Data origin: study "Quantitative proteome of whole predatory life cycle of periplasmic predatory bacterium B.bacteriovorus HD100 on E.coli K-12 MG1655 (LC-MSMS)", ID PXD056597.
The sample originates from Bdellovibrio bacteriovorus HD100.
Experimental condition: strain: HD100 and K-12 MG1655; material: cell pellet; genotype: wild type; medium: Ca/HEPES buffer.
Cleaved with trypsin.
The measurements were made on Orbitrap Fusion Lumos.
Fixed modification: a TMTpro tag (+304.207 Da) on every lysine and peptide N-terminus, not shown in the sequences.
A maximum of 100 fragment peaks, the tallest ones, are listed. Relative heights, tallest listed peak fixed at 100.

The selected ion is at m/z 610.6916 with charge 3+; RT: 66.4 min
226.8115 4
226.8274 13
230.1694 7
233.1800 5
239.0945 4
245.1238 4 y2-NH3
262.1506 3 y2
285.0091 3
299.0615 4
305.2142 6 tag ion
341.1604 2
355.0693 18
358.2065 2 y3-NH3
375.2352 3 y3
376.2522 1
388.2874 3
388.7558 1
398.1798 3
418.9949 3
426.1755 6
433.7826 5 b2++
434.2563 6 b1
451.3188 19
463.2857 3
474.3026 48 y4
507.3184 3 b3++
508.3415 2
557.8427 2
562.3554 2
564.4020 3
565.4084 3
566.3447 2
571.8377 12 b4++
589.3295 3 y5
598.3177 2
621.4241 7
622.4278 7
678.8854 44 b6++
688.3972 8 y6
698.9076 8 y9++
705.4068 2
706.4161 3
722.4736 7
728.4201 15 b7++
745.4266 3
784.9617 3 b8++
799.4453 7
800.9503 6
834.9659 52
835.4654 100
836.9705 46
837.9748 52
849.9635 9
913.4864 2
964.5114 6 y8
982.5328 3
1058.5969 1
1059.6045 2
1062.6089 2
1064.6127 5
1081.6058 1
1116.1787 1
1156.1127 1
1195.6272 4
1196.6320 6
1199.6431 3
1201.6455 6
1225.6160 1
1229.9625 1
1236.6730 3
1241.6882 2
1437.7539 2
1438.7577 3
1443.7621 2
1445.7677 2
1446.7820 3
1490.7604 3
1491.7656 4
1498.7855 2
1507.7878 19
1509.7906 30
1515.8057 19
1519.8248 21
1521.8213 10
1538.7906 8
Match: EKFEVDVLSR
Est. probability: 0.99
Mods: only the fixed ones; Calculated monoisotopic mass: 1829.0544 Da; Share of listed intensity explained: 23%; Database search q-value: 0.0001; Species: Bdellovibrio bacteriovorus; Precursor neutral mass: 1829.053 Da